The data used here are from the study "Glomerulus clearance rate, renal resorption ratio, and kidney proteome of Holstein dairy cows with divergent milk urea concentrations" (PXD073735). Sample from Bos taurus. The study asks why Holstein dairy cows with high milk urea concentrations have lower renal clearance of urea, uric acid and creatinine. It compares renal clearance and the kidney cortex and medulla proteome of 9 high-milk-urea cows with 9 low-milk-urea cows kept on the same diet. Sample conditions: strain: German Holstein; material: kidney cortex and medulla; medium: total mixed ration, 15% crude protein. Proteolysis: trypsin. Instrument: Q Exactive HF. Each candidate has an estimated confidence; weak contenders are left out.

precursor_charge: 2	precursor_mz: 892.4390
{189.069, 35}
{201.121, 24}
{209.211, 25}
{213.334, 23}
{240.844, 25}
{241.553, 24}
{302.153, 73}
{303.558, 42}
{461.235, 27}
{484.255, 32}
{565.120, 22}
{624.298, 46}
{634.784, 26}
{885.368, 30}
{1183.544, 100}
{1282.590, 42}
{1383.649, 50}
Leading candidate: GMLVTVGQLSC[+71.0371]YDQAK (99%)
Elemental formula: C76H126N20O25S2
Matched intensity: 71%
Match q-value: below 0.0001
Neutral mass: 1782.863 Da
Peak assignments:
189.069	b2
201.121	y2-NH3
302.153	b3
461.235	y4
484.255	b5-H2O
624.298	y5
885.368	y7
1183.544	y10
1282.590	y11
1383.649	y12